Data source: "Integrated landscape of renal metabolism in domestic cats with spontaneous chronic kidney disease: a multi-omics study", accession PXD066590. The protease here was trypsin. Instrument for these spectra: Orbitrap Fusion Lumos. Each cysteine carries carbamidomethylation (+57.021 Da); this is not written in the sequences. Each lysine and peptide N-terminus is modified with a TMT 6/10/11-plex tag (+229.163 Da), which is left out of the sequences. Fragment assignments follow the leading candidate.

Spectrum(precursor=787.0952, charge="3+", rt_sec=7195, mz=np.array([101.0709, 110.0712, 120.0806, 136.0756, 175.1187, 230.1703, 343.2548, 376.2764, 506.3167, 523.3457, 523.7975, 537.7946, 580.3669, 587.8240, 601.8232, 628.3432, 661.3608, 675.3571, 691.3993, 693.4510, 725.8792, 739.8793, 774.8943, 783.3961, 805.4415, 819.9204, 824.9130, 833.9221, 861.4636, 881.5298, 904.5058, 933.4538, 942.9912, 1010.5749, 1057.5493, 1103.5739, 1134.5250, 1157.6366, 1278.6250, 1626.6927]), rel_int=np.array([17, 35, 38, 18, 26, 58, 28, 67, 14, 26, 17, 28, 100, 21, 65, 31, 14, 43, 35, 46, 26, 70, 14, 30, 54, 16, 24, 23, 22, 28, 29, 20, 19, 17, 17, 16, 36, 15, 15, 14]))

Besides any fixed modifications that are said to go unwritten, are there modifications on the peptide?
Negative.

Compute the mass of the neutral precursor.
The neutral mass is 2358.264 Da, from (m/z − 1.00728) × 3.

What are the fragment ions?
376.2764: y_1 | 523.3457: y_2 | 580.3669: y_3 | 693.4510: y_4 | 881.5298: y_6 | 1010.5749: y_7 | 1157.6366: y_8 | 343.2548: b_1 | 537.7946: b_7 2+ | 601.8232: b_8 2+ | 675.3571: b_9 2+ | 739.8793: b_10 2+ | 783.3961: b_11 2+ | 833.9221: b_12 2+ | 506.3167: y_2-NH3 | 1057.5493: b_7-NH3 | 824.9130: b_12-H2O 2+ | 101.0709: imm Q | 120.0806: imm F | 136.0756: imm Y | 230.1703: intact tag

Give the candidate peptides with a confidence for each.
IRPGEYEQFESTIGFK
Confidence: secure, 99%

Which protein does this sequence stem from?
FERM domain-containing protein (EPB41L1, A0ABI7ZQX0), residues 338 to 353.

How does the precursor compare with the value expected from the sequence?
Error +0.5 ppm vs. calculated m/z 787.0948.

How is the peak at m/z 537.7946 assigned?
m/z 537.7946 corresponds to b_7 2+, i.e. the first 7 residues (IRPGEYE), charge 2+.

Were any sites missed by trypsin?
There are none.